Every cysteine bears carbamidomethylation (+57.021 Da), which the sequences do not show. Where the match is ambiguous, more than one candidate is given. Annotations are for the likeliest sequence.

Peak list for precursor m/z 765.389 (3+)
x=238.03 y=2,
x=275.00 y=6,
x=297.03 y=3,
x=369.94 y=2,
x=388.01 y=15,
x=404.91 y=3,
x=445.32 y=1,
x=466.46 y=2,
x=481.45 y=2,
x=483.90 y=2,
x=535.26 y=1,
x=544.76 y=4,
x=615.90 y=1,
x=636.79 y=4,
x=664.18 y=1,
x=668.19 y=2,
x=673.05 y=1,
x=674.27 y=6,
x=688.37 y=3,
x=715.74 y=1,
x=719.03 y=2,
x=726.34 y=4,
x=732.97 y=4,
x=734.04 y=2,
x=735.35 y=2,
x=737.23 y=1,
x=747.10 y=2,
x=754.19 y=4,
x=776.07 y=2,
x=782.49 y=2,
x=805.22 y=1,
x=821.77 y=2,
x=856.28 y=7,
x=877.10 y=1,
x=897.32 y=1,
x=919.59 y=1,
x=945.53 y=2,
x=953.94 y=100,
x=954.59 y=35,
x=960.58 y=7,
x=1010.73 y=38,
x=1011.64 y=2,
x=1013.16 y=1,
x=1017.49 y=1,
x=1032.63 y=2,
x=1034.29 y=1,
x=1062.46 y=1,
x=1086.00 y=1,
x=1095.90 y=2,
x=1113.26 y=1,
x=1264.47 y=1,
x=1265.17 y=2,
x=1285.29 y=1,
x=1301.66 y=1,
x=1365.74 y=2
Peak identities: 726.34 y11++, 782.49 y12++ +I, 856.28 y13++ +F, 953.94 y15++ +PV, 1010.73 y16++ +I, 674.27 y16+++, 275.00 b2 +NC, 388.01 b3 +I
Likeliest peptide: NCIPVFIDVWNDRIDYVR
How sure: highly likely, 90%
Modified residues: only the fixed ones; Elemental formula: C104H156N28O29S; Explained intensity: 58%; Backbone bonds with an ion: 5 of 17; Precursor neutral mass: 2293.145 Da; Order not shown by the fragments: N1-C2, P4-V5, D8-R18

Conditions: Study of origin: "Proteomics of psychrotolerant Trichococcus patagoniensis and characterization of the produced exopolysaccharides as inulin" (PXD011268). Sample: Trichococcus patagoniensis. Sample details: strain: DSM 18806T; material: cells; treatment: growth at 30 °C; extract: French press lysate, in-gel tryptic digest; fraction: gel slice b. The peptides come from proteins digested with trypsin. For these measurements the instrument was LTQ Orbitrap and fragmentation was done by CID. Fragment m/z values are accurate only to about 0.5.